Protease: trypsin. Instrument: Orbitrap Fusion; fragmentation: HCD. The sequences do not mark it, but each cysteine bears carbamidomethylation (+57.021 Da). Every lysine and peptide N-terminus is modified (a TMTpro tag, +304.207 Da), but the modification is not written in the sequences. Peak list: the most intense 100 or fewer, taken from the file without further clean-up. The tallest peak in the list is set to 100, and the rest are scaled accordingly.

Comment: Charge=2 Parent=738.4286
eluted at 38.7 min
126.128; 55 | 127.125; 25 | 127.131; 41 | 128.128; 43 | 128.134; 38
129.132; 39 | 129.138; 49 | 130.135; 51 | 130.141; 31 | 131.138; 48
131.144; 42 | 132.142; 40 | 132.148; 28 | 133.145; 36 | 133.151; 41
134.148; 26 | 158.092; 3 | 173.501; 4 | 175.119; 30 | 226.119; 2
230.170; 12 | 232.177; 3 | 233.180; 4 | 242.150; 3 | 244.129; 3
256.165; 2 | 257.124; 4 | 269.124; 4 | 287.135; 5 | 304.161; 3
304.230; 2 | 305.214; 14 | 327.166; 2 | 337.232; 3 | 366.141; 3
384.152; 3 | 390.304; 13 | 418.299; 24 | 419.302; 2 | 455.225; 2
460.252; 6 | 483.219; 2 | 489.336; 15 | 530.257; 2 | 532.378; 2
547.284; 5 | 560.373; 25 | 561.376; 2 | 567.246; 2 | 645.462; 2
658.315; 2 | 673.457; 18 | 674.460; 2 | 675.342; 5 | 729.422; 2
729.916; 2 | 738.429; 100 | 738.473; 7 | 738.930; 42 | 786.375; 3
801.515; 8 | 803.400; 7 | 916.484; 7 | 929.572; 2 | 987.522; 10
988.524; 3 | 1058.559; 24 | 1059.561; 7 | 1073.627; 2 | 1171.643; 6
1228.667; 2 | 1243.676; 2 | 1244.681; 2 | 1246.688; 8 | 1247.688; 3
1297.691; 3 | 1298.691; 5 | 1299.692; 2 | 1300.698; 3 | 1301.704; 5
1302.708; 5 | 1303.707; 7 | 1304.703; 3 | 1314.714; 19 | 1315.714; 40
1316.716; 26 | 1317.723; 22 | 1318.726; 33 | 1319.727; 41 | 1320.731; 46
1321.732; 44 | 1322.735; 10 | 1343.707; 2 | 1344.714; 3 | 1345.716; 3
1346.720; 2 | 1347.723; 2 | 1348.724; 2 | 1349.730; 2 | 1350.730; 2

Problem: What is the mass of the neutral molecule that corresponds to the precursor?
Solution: By the relation M = (m/z − 1.00728) × 2, M is 1474.843 Da.

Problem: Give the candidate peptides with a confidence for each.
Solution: LAAIQQSGVER
Confidence: very high

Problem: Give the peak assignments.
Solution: 175.12: y1 +R, 304.16: y2 +E, 460.25: y4 +GV, 547.28: y5 +S, 675.34: y6 +Q, 803.40: y7 +Q, 916.48: y8 +I, 987.52: y9 +A, 1058.56: y10 +A, 418.30: b1 +L, 489.34: b2 +A, 560.37: b3 +A, 673.46: b4 +I, 801.52: b5 +Q, 929.57: b6 +Q, 1073.63: b8 +SG, 158.09: y1-NH3, 287.14: y2-NH3, 530.26: y5-NH3, 658.32: y6-NH3, 786.38: y7-NH3, 390.30: a1, 532.38: a3, 645.46: a4, 729.42: precursor-H2O^2+, 738.43: precursor^2+, 226.12: internal-SGV-H2O, 242.15: internal-IQ, 244.13: internal-SGV, 256.17: internal-AAI, 257.12: internal-QQ, 305.21: tag ion, 126.13: tag reporter, 127.13: tag reporter, 127.13: tag reporter, 128.13: tag reporter, 128.13: tag reporter, 129.13: tag reporter, 129.14: tag reporter, 130.14: tag reporter, 130.14: tag reporter, 131.14: tag reporter, 131.14: tag reporter, 132.14: tag reporter, 132.15: tag reporter, 133.15: tag reporter, 133.15: tag reporter, 134.15: tag reporter, 419.30: b1 M+1, 561.38: b3 M+1, 674.46: b4 M+1, 738.93: precursor^2+ M+1, 988.52: y9 M+1, 1059.56: y10 M+1